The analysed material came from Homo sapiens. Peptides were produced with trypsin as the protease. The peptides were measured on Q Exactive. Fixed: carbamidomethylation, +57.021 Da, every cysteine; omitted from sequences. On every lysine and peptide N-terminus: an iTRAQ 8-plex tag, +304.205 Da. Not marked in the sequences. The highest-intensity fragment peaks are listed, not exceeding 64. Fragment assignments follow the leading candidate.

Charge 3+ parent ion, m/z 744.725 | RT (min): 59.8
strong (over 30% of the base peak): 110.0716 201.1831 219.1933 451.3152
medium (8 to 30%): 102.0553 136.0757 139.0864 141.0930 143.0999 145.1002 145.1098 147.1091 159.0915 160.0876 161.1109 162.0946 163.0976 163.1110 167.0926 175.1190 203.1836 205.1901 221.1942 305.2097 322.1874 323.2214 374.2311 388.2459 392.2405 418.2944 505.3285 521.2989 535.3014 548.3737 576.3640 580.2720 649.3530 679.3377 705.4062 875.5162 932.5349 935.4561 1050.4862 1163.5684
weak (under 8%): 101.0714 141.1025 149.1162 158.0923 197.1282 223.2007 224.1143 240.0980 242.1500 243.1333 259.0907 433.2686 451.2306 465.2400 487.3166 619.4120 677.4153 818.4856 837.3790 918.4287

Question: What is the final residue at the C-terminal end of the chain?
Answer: Arginine, R.

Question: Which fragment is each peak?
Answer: 175.1190 y1; 322.1874 y2; 451.2306 y3; 580.2720 y4; 679.3377 y5; 935.4561 y7; 1050.4862 y8; 1163.5684 y9; 392.2405 b1; 505.3285 b2; 576.3640 b3; 705.4062 b4; 818.4856 b5; 875.5162 b6; 932.5349 b7; 535.3014 b8(2+); 649.3530 b10(2+); 158.0923 y1-NH3; 918.4287 y7-NH3; 487.3166 b2-H2O; 548.3737 a3; 677.4153 a4; 243.1333 EL internal; 259.0907 EE internal; 101.0714 immonium Q; 102.0553 immonium E; 110.0716 immonium H; 305.2097 tag ion

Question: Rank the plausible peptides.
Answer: {"SLAELGGHLDQQVEEFR": 0.99}

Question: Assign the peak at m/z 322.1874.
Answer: Ion: y2. m/z: 322.1874. Corresponds to the last 2 residues (FR), charge 1+.

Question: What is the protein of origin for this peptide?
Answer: Apolipoprotein A-IV (APOA4, P06727), residues 288 to 304.

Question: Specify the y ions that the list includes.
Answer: y1, y2, y3, y4, y5, y7, y8 and y9.

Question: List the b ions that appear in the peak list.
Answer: b1, b2, b3, b4, b5, b6, b7, b8 and b10.